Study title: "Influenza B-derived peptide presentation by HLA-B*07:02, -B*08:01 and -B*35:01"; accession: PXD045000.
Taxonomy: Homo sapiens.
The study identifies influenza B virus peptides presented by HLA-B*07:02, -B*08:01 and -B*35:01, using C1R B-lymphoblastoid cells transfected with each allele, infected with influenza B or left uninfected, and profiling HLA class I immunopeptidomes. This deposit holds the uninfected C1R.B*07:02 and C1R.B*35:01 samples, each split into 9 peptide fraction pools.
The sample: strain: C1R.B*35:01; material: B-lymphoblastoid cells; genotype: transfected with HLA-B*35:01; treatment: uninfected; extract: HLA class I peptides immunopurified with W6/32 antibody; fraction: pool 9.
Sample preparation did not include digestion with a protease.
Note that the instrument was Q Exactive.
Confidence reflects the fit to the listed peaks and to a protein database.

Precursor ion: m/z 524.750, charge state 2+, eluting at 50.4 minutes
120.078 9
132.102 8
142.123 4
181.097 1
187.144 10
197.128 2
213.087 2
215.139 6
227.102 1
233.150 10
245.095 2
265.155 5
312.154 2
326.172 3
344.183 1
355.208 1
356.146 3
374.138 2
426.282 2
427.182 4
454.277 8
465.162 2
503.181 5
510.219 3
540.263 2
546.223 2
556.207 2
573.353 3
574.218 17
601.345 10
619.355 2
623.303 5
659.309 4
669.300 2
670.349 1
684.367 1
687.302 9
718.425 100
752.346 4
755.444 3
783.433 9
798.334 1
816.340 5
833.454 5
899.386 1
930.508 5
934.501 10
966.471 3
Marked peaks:
132.102  y1
233.150  y2
245.095  b2
374.138  b3
503.181  b4
574.218  b5
687.302  b6
816.340  b7
215.139  y2-H2O
344.183  y3-H2O
181.097  b2-CH4SO
510.219  b5-CH4SO
556.207  b5-H2O
623.303  b6-CH4SO
752.346  b7-CH4SO
798.334  b7-H2O
899.386  b8-H2O
546.223  a5
659.309  a6
356.146  int PEE
427.182  int PEEA
540.263  int PEEAI
Proposed sequence: M[Oxidation]PEEAIETL
Estimated confidence: 0.99
Calculated mass: 1047.4794 Da | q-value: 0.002 | Protein: ATP-dependent DNA helicase Q4 (RECQL4, O94761) | Position in protein: 915-923 | Protein's organism: Homo sapiens | Observed mass: 1047.485 Da | Order not fixed by the main ion series: M1-P2
Further peaks fit a co-eluting peptide: ITDPRTVFV, 2+, precursor 524.30. Ions: y2 265.155, b6 684.367, y6 718.425, b7 783.433, y7 833.454, b8 930.508, y8 934.501